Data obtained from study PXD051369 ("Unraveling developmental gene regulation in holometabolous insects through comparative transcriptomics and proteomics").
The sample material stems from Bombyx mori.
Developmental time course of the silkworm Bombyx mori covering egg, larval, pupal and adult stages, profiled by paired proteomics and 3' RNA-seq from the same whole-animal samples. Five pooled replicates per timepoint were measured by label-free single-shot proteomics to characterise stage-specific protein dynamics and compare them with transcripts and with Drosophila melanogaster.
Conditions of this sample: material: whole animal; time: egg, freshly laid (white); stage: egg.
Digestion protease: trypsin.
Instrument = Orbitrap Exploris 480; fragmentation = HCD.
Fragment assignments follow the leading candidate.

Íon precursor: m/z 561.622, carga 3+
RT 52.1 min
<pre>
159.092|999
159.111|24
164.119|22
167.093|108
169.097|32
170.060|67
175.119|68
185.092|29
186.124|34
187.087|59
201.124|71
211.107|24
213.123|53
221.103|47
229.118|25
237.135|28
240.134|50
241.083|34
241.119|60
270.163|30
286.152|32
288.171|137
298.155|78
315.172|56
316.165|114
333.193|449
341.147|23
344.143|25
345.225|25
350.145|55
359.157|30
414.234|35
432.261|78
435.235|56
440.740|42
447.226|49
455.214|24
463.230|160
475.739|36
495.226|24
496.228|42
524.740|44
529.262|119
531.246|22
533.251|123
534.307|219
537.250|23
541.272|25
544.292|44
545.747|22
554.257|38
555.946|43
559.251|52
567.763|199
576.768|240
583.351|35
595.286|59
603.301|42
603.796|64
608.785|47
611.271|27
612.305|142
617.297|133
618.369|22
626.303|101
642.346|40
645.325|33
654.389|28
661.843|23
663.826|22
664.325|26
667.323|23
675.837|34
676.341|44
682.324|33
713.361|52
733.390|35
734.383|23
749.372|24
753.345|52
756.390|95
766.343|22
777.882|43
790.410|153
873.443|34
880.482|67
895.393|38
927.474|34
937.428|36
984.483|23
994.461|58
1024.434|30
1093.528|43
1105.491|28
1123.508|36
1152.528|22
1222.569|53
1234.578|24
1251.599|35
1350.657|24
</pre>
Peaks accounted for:
ion	m/z
y_2 +WK	333.19
y_3 +V	432.26
y_6 +DSV	733.39
y_7 +G	790.41
y_8 +H	927.47
y_11^2+ +D[Carbamidomethyl]IN	663.83
y_12^2+ +V	713.36
y_13^2+ +E	777.88
b_4	529.26
b_5 +I	642.35
b_6 +N	756.39
b_7^2+ +H	447.23
b_8^2+ +G	475.74
b_9^2+ +D	533.25
b_10 +S	1152.53
b_10^2+	576.77
b_11 +V	1251.60
b_11^2+	626.30
b_12 +V	1350.66
b_12^2+	675.84
y_2-17	316.17
b_2-18	240.13
b_2-17	241.12
b_9-17^2+	524.74
b_10-18^2+	567.76
b_11-17	1234.58
b_11-18^2+	617.30
b_12-17^2+	667.32
prec-17^3+	555.95
EV-28 internal	201.12
EV-18 internal	211.11
EV internal	229.12
GDSV internal	359.16
immonium W	159.09
y_11^2+ 13C	664.33
b_12^2+ 13C	676.34
First choice: KEVD[Carbamidomethyl]INHGDSVVWK
ID confidence: 0.35
Close rivals: K[Carbamidomethyl]EVDINHGDSVVWK, 0.25
Localization is not certain.
Measured neutral mass: 1681.844 Da